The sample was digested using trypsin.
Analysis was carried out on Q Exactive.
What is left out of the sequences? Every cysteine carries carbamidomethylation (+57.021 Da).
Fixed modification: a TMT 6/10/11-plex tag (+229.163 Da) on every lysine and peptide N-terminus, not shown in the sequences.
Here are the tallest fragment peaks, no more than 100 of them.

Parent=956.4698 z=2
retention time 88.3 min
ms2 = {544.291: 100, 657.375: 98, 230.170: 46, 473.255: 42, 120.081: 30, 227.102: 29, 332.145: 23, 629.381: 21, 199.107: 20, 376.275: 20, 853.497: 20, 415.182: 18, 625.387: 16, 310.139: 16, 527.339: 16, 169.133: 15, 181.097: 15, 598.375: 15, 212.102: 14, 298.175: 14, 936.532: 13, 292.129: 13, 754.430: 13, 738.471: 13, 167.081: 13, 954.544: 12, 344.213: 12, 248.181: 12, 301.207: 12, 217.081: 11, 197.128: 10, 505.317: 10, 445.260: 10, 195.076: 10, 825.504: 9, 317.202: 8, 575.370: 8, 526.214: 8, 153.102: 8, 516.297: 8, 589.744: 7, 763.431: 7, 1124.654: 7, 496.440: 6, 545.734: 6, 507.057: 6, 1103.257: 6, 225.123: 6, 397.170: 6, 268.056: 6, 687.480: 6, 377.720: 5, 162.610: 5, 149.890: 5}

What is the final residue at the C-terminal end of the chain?
Serine [S].

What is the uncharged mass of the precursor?
1910.925 Da, where the mass equals 2 times (m/z − 1.00728).

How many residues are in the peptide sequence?
It has 15 residues.

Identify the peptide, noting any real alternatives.
  NEALPVTLGFQT(+79.97)PES: near certain

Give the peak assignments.
332.145: y3+ +PES, 344.213: b1+ +N, 473.255: b2+ +E, 544.291: b3+ +A, 657.375: b4+ +L, 754.430: b5+ +P, 853.497: b6+ +V, 954.544: b7+ +T, 1124.654: b9+ +LG, 217.081: y2-H2O+, 415.182: y4-H3PO4+, 936.532: b7-H2O+, 445.260: a2+, 516.297: a3+, 629.381: a4+, 825.504: a6+, 169.133: int PV-CO, 197.128: int PV, 199.107: int PE-CO, 227.102: int PE, 298.175: int PVT, 120.081: immonium F, 230.170: cleaved tag

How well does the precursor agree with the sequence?
The calculated value is m/z 956.4688, and the resulting error is +1.1 ppm.

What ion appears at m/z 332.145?
mz=332.145; ion=y3+; description=the last 3 residues (PES), charge 1+

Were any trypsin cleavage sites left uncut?
No site was missed.

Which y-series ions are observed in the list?
y3.